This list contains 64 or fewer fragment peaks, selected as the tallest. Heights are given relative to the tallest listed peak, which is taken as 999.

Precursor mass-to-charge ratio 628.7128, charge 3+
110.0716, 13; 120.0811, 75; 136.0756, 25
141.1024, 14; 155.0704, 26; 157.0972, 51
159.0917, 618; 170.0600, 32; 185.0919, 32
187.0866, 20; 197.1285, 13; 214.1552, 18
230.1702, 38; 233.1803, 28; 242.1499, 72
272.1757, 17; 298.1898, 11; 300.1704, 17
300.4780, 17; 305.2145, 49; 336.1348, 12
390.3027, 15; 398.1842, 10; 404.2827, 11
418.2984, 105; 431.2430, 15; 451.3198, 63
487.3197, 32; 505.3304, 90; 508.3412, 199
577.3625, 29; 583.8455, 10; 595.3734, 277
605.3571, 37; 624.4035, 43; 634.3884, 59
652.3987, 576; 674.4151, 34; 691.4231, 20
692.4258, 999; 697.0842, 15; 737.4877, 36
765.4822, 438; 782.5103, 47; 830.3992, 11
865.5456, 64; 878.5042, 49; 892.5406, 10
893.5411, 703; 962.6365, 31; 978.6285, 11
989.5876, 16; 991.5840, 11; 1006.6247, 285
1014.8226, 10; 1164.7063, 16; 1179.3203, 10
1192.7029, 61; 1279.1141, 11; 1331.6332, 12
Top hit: (+304.21)-LSFLQLWPSGK(+304.21)
Probability: 99%
Theoretical neutral mass: 1883.1166 Da
Error: -0.0 ppm
Protein match: Endoglin (ENG, A0A9F2R3E2)
Species: Python bivittatus
Order not shown by the fragments: none
Fragment annotation: 120.0811 is F immonium | 157.0972 is internal PS-CO | 159.0917 is W immonium | 185.0919 is internal PS | 214.1552 is internal LQ-CO | 242.1499 is internal LQ | 272.1757 is internal LW-CO | 298.1898 is y3++ | 300.1704 is internal LW | 305.2145 is tag ion | 390.3027 is a1 | 418.2984 is b1 | 431.2430 is y5-NH3++ | 451.3198 is y1 | 487.3197 is b2-H2O | 505.3304 is b2 | 508.3412 is y2 | 577.3625 is y3-H2O | 595.3734 is y3 | 624.4035 is a3 | 634.3884 is b3-H2O | 652.3987 is b3 | 674.4151 is y4-H2O | 692.4258 is y4 | 737.4877 is a4 | 765.4822 is b4 | 865.5456 is a5 | 878.5042 is y5 | 893.5411 is b5 | 978.6285 is a6 | 991.5840 is y6 | 1006.6247 is b6 | 1164.7063 is a7 | 1192.7029 is b7

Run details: Sample organism: Python bivittatus. Cleaved with trypsin. Spectrometer: Q Exactive HF-X. Multiply charged fragments may be listed at their singly charged m/z, since the data were charge-deconvoluted.